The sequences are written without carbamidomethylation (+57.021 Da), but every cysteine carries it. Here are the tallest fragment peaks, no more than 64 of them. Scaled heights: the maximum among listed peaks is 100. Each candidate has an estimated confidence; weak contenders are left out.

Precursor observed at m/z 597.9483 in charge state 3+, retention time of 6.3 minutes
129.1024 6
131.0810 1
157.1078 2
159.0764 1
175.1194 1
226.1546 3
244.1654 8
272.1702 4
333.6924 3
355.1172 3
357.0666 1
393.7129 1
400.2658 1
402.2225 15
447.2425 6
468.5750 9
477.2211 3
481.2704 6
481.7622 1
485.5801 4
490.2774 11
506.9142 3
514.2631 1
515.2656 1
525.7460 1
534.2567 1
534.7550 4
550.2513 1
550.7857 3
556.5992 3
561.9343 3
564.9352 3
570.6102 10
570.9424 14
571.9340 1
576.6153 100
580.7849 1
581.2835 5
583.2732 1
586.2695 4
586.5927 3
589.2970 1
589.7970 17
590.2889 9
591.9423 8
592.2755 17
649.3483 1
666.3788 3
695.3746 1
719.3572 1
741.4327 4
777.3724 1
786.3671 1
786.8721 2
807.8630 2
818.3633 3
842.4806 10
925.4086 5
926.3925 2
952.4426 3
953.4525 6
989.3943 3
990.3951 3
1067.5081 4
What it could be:
  GTDDM(ox)RAPEHTHRPR (prob. 0.99)
Mods: oxidation on M5; Molecular formula: C71H114N28O25S; Calculated mass: 1790.8231 Da; Precursor error: +0.0 ppm; Matched intensity: 47%; From protein: Myofilin (100120906, A0A7M7H4W4); Taxon: Nasonia vitripennis; Measured neutral mass: 1790.823 Da
Fragment assignments: 131.08 a2 | 157.11 y1-H2O | 159.08 b2 | 175.12 y1 | 272.17 y2 | 333.69 y5++ | 393.71 y6-NH3++ | 402.22 y6++ | 506.91 y12+++ | 515.27 y8++ | 550.79 y9++ | 576.62 precursor-CH4SO+++ | 591.94 precursor-H2O+++ | 592.28 precursor-NH3+++ | 649.35 y5-NH3 | 666.38 y5 | 989.39 b9 | 990.40 b9 13C
Likely interfering peptide: CGHTNNIRPK, 2+, precursor 598.80. Ions: 244.17 y2 | 355.12 b3 | 400.27 y3 | 741.43 y6 | 842.48 y7

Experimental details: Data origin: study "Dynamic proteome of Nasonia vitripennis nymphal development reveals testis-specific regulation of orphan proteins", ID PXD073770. The sample was sourced from Nasonia vitripennis. Digest: trypsin. Instrument for these spectra: Q Exactive HF.